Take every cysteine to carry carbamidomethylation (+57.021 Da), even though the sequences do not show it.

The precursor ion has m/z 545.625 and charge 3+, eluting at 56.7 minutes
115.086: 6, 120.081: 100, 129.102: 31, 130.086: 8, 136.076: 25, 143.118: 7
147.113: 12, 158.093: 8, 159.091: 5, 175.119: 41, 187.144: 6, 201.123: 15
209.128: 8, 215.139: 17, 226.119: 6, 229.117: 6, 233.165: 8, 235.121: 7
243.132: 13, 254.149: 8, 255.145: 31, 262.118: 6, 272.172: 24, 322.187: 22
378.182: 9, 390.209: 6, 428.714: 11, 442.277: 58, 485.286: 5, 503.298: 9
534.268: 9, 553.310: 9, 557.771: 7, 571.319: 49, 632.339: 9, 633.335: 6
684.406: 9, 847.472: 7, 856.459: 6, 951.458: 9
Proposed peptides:
1. FNKLEFGDIEGLPR 99%
Bonds covered: 10 of 13 | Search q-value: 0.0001 | Source protein: Hydroxylamine reductase (hcp, Q8X6L0) | Location: 438-451 | Observed mass: 1633.853 Da | Stretches of unproven order: F1-N2, G7-D8, G11-L12
Matched peaks: 120.081 F immonium | 158.093 y1-17 | 175.119 y1 | 201.123 internal DI-28 | 215.139 internal LE-28 | 229.117 internal DI | 243.132 internal LE | 255.145 y2-17 | 262.118 b2 | 272.172 y2 | 390.209 b3 | 442.277 y4 | 485.286 b4-18 | 503.298 b4 | 553.310 y5-18 | 571.319 y5 | 632.339 b5 | 684.406 y6 | 856.459 y8 | 951.458 b8

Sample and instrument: The sample originates from Escherichia coli. The proteins had been digested by trypsin. Acquisition details: instrument Q Exactive, fragmentation HCD.